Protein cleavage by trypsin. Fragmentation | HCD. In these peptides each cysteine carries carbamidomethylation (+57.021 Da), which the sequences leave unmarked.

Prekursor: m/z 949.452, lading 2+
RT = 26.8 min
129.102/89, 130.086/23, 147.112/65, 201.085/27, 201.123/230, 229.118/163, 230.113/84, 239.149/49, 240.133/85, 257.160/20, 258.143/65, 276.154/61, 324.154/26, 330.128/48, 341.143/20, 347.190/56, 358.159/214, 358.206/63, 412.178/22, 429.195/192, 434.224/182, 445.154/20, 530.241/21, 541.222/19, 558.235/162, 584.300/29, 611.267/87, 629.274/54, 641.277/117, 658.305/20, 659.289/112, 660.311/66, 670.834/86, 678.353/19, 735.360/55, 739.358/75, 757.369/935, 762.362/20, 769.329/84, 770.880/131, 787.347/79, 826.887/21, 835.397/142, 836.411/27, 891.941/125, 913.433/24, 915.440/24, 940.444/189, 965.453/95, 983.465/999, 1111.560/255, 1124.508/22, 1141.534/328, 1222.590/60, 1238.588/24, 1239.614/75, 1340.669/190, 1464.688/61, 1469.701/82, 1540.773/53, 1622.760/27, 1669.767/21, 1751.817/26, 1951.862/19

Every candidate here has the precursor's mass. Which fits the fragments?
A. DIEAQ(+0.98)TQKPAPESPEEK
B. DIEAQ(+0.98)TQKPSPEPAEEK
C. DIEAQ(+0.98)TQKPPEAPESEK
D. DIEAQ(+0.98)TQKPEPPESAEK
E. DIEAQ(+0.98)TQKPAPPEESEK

D

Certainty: firm
Labelled peaks: y(1)+ = 147.11, y(2)+ = 276.15, y(3)+ = 347.19, y(4)+ = 434.22, y(6)+ = 660.31, y(7)+ = 757.37, y(9)+ = 983.47, y(10)+ = 1111.56, y(11)+ = 1239.61, y(12)+ = 1340.67, y(12)++ = 670.83, y(13)+ = 1469.70, y(13)++ = 735.36, y(14)+ = 1540.77, y(14)++ = 770.88, y(15)+ = 1669.77, y(15)++ = 835.40, y(16)++ = 891.94, b(2)+ = 229.12, b(3)+ = 358.16, b(4)+ = 429.20, b(5)+ = 558.24, b(6)+ = 659.29, b(7)+ = 787.35, b(8)+ = 915.44, b(10)+ = 1141.53, b(11)+ = 1238.59, b(13)+ = 1464.69, b(15)+ = 1622.76, b(16)+ = 1751.82, y(1)-H2O+ = 129.10, y(1)-NH3+ = 130.09, y(2)-H2O+ = 258.14, y(7)-H2O+ = 739.36, y(9)-H2O+ = 965.45, y(11)-NH3+ = 1222.59, y(14)-NH3++ = 762.36, y(15)-NH3++ = 826.89, b(5)-NH3+ = 541.22, b(6)-H2O+ = 641.28, b(7)-H2O+ = 769.33, b(10)-NH3+ = 1124.51, a(2)+ = 201.12, a(5)+ = 530.24, precursor-H2O++ = 940.44, int. EA = 201.09, int. TQ = 230.11, int. QK = 257.16, int. PEP = 324.15, int. EAQ(+0.98) = 330.13, int. TQK = 358.21, int. PPESAE = 611.27